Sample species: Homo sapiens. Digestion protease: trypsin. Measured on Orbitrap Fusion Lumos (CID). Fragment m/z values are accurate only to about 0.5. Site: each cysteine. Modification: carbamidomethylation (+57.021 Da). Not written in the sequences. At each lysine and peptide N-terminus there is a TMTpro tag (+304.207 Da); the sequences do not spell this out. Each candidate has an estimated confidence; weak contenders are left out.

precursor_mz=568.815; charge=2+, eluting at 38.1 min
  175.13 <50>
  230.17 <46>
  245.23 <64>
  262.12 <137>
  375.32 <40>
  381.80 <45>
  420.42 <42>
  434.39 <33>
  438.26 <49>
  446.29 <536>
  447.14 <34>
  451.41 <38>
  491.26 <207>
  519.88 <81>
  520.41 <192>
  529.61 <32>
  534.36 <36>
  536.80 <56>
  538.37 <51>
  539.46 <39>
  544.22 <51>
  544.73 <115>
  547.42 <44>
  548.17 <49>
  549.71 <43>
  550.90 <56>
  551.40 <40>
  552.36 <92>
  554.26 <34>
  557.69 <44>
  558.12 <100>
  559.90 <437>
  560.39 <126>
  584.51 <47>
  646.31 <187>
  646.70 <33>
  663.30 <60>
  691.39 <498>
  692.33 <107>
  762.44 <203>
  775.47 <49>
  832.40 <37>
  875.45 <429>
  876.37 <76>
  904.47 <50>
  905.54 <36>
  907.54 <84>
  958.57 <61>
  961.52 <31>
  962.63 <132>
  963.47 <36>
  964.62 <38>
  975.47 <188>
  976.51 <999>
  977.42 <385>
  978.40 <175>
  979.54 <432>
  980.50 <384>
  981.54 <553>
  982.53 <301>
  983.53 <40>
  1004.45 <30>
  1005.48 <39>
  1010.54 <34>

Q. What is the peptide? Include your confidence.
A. GEAEALSR
Confidence: very strong, 99%
Other possibilities: -

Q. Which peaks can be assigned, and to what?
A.
175.13 y1
262.12 y2
375.32 y3
446.29 y4
447.14 y4+i
491.26 b2
534.36 a3
544.22 b3-H2O
559.90 prec-H2O²⁺
646.31 y6
691.39 b4
692.33 b4+i
762.44 b5
775.47 y7
875.45 b6
876.37 b6+i
962.63 b7
963.47 b7+i

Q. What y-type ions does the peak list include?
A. y1, y2, y3, y4, y6 and y7.